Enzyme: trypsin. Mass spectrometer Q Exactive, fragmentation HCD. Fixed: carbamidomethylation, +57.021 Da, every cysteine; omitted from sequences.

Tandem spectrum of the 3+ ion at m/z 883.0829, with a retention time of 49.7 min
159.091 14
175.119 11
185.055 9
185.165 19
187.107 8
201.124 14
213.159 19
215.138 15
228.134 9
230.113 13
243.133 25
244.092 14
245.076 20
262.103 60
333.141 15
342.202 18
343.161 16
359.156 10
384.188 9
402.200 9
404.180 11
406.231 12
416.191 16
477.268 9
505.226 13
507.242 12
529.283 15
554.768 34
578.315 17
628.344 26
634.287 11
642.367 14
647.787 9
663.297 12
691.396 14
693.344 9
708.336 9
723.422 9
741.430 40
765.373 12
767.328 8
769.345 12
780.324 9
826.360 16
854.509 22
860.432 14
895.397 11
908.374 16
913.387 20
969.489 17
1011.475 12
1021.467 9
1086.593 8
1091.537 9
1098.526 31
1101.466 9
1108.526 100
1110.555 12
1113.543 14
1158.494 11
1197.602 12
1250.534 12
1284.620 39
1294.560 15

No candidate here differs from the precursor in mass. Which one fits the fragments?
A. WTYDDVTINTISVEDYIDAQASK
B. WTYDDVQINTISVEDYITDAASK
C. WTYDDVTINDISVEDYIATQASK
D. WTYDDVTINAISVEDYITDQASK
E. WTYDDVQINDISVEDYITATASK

E
Matched b and y ions per candidate: 1 for A, 3 for B, 1 for C, 1 for D and 12 for E.

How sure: 99%
Fragment ions: 406.231 y4 | 477.268 y5 | 578.315 y6 | 691.396 y7 | 969.489 y9 | 1098.526 y10 | 1197.602 y11 | 1284.620 y12 | 780.324 b6 | 908.374 b7 | 1021.467 b8 | 1250.534 b10 | 159.091 immonium W